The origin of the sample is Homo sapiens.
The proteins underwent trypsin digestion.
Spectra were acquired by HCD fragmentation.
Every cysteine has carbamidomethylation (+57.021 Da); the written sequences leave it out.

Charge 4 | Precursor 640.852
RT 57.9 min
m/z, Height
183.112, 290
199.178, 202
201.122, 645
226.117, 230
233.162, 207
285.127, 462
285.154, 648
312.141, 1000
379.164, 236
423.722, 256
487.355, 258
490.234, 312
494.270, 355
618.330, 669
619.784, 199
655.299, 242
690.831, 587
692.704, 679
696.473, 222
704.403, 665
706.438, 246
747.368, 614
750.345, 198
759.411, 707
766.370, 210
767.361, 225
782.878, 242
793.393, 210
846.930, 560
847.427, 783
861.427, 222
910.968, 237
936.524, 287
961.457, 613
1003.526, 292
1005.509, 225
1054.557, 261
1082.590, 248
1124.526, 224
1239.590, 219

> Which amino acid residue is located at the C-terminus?
R, that is, arginine.

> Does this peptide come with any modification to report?
No modifications to list.

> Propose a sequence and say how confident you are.
NGLSLAALKKALAAGGYDVEKNNSR (99%)

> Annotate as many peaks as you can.
183.112: int LS-H2O; 201.122: int LS; 285.154: b3; 423.722: y7^2+; 490.234: y4; 618.330: y5; 619.784: y11^2+; 655.299: y12^2+; 690.831: y13^2+; 692.704: y20^3+; 747.368: y6; 759.411: y22^3+; 782.878: y15^2+; 846.930: y16^2+; 847.427: y16^2+ isotope; 910.968: y17^2+; 961.457: y8; 1124.526: y9

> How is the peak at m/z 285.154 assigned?
The annotation at m/z 285.154 is b3, which stands for the first 3 residues (NGL), charge 1+.

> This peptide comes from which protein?
Histone H1.5 (H1-5, P16401), residues 58 to 82.

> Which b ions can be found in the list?
b3.

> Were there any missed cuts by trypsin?
Count: 3. Location: after K9, K10 and K21.